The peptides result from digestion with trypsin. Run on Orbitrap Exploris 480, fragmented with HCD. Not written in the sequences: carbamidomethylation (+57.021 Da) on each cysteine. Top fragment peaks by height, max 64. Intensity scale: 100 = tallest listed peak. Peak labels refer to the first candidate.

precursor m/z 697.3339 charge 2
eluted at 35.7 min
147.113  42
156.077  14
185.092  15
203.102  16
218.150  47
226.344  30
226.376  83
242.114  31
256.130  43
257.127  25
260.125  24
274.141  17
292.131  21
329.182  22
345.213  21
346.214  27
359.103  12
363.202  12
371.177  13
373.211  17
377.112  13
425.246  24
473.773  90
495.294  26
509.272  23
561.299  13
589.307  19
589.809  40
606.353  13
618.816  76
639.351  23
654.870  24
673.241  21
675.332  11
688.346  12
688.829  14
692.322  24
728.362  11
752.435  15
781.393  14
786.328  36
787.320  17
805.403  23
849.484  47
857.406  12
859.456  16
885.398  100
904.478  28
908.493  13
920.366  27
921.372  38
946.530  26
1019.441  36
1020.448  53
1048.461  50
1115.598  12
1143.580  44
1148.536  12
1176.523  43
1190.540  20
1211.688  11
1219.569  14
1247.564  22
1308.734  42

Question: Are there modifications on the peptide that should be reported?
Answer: Yes, specifically acetylation on the N-terminus.

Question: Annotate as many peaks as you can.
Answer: 147.113 [y(1)], 218.150 [y(2)], 329.182 [y(3)-NH3], 346.214 [y(3)], 509.272 [y(4)], 561.299 [y(9)++], 618.816 [y(10)++], 673.241 [b(5)], 688.829 [precursor-NH3++], 786.328 [b(6)], 857.406 [a(7)], 885.398 [b(7)], 1048.461 [b(8)], 1176.523 [b(9)], 1219.569 [a(10)], 1247.564 [b(10)]

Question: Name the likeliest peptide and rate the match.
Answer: [Acetyl]-DDREDLVYQAK (almost certain, 99%)

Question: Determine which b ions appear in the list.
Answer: b5, b6, b7, b8, b9 and b10.

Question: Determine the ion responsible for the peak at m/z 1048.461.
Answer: mz=1048.461; ion=b(8); description=the first 8 residues (DDREDLVY), charge 1+